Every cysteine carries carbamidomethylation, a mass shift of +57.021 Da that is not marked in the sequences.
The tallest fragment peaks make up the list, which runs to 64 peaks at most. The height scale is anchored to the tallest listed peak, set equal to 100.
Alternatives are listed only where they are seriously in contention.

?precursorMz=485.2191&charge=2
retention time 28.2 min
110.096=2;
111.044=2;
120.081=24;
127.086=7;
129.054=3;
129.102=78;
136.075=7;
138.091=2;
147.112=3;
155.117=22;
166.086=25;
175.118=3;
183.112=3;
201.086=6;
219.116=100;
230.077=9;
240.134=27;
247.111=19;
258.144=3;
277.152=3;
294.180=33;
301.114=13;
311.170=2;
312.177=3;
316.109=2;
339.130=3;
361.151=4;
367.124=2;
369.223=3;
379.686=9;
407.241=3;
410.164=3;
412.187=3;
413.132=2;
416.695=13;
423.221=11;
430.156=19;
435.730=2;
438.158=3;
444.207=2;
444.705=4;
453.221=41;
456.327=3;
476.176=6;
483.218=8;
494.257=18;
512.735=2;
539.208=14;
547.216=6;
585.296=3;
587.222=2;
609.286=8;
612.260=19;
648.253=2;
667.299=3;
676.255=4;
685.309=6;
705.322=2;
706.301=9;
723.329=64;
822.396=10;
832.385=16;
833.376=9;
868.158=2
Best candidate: M(+15.99)VNDAEKF (prob. 0.99)
Monoisotopic mass: 968.4273 Da
Error: -3.8 ppm
Intensity explained: 67%
From protein: Endoplasmic reticulum chaperone BiP (HSPA5, P11021)
Species: Homo sapiens
Precursor neutral mass: 968.424 Da
Residues the ladder does not order: none
Fragment annotation:
110.096=2 [unknown];
111.044=2 [unknown];
120.081=24 [imm. F];
127.086=7 [unknown];
129.054=3 [unknown];
129.102=78 [unknown];
136.075=7 [unknown];
138.091=2 [unknown];
147.112=3 [unknown];
155.117=22 [unknown];
166.086=25 [y1];
175.118=3 [unknown];
183.112=3 [b2-64];
201.086=6 [internal AE];
219.116=100 [a2];
230.077=9 [internal ND];
240.134=27 [internal EK-18];
247.111=19 [b2];
258.144=3 [internal EK];
277.152=3 [y2-17];
294.180=33 [y2];
301.114=13 [internal NDA];
311.170=2 [unknown];
312.177=3 [unknown];
316.109=2 [unknown];
339.130=3 [unknown];
361.151=4 [b3];
367.124=2 [unknown];
369.223=3 [unknown];
379.686=9 [unknown];
407.241=3 [unknown];
410.164=3 [unknown];
412.187=3 [unknown];
413.132=2 [unknown];
416.695=13 [unknown];
423.221=11 [y3];
430.156=19 [internal NDAE];
435.730=2 [unknown];
438.158=3 [unknown];
444.207=2 [internal DAEK];
444.705=4 [unknown];
453.221=41 [p-64^2+];
456.327=3 [unknown];
476.176=6 [b4];
483.218=8 [b5-64];
494.257=18 [y4];
512.735=2 [unknown];
539.208=14 [unknown];
547.216=6 [b5];
585.296=3 [unknown];
587.222=2 [unknown];
609.286=8 [y5];
612.260=19 [b6-64];
648.253=2 [unknown];
667.299=3 [unknown];
676.255=4 [b6];
685.309=6 [unknown];
705.322=2 [y6-18];
706.301=9 [y6-17];
723.329=64 [y6];
822.396=10 [y7];
832.385=16 [unknown];
833.376=9 [unknown];
868.158=2 [unknown]

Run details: Sampled organism(s): Homo sapiens. How were the ions fragmented? By HCD.